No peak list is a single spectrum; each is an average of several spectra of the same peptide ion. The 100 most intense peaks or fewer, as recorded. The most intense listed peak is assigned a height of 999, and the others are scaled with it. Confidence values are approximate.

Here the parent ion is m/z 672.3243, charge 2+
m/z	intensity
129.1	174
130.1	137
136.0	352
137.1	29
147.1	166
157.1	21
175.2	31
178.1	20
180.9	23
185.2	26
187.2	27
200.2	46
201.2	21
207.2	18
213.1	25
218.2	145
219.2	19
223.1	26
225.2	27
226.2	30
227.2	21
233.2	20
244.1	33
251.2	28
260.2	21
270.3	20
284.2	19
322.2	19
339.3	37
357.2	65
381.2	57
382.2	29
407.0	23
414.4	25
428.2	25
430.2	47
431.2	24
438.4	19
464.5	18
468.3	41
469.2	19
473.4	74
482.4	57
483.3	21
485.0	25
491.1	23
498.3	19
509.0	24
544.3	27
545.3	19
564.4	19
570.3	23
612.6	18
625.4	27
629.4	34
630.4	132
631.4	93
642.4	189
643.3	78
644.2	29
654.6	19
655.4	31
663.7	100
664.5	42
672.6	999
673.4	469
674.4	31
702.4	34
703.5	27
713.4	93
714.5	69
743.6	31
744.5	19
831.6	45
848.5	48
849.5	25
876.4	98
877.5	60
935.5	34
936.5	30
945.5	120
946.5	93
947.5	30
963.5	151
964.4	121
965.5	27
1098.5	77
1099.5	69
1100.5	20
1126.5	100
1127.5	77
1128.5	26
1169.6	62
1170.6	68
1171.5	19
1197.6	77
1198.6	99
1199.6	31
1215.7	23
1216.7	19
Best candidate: RLC(+57.02)PDAYSYAK - 99%
Elemental formula: C59H90N16O18S
Matched intensity: 37%
Bonds covered: 8 of 10
Peak labels: {"147.1": "y1", "218.2": "y2", "381.2": "y3", "468.3": "y4", "702.4": "y6", "270.3": "b2", "430.2": "b3", "642.4": "b5", "713.4": "b6", "357.2": "b6 2+", "876.4": "b7", "963.5": "b8", "482.4": "b8 2+", "1126.5": "b9", "1197.6": "b10", "200.2": "y2-H2O", "625.4": "b5-NH3", "945.5": "b8-H2O", "129.1": "a1", "848.5": "a7", "935.5": "a8", "1098.5": "a9", "136.0": "Imm-Y", "643.3": "b5 iso1", "877.5": "b7 iso1", "1127.5": "b9 iso1"}

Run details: The sample derives from Zea mays. The method of fragmentation was HCD. The fragment scans are low resolution (about ±0.5 m/z).